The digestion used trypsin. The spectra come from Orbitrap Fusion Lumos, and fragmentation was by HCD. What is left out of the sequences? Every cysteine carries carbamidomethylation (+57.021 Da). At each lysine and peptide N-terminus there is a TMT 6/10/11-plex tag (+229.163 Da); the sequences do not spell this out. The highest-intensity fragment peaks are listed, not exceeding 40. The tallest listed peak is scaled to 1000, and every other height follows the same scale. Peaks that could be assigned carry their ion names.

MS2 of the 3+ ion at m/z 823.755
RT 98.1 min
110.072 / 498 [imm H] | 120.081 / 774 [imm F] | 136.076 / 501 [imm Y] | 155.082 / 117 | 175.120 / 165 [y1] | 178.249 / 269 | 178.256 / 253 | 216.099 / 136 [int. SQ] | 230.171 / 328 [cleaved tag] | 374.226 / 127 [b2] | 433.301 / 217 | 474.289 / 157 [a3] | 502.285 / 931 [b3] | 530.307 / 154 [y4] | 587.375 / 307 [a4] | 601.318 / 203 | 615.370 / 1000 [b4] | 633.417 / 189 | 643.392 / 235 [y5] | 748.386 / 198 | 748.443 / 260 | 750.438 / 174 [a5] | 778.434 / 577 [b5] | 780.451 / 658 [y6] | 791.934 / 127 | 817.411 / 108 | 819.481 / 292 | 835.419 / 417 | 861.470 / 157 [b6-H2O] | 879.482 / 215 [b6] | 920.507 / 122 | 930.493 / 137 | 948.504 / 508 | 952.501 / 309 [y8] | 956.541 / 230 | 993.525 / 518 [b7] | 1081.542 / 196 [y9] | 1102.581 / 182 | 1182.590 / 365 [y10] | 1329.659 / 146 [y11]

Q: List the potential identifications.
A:
1) GSQLYTNFFTEGDHLNLQR (prob. 99%)